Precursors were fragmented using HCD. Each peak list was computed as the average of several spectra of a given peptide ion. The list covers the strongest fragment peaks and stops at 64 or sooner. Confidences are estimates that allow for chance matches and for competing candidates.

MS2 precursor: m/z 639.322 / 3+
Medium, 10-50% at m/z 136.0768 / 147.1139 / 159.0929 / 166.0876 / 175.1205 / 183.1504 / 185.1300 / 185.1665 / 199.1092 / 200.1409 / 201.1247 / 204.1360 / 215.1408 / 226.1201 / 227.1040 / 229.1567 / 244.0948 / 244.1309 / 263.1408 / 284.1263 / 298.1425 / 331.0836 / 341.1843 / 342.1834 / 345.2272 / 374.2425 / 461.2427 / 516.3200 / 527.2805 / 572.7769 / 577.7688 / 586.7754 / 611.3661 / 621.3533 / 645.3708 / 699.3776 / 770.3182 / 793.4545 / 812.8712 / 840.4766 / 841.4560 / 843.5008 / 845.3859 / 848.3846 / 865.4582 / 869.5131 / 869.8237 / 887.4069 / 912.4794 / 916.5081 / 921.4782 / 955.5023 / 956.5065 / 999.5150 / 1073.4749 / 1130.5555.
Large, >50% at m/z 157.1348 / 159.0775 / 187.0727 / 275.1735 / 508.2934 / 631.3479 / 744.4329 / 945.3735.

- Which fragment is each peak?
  [(147.1139, "y1"), (204.1360, "y2"), (275.1735, "y3"), (374.2425, "y4"), (516.3200, "y6"), (631.3479, "y7"), (744.4329, "y8"), (843.5008, "y9"), (699.3776, "y14^2"), (865.4582, "y17^2"), (187.0727, "b2"), (244.0948, "b3"), (945.3735, "b9"), (1073.4749, "b10"), (586.7754, "b11^2"), (577.7688, "b11-18^2"), (159.0775, "a2")]

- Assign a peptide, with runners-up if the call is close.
  DAGFQAFADKVLDAAVAGK plus a sodium ion in place of a proton (+21.982 Da), site not determined 0.99

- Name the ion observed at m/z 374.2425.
  The ion at m/z 374.2425 is y4, corresponding to the last 4 residues (VAGK), charge 1+.

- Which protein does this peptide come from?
  Elongation factor Ts (tsf, P0A6P1), residues 86 to 104.

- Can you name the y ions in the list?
  y1, y2, y3, y4, y6, y7, y8, y9, y14 and y17.

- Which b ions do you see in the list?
  b2, b3, b9, b10 and b11.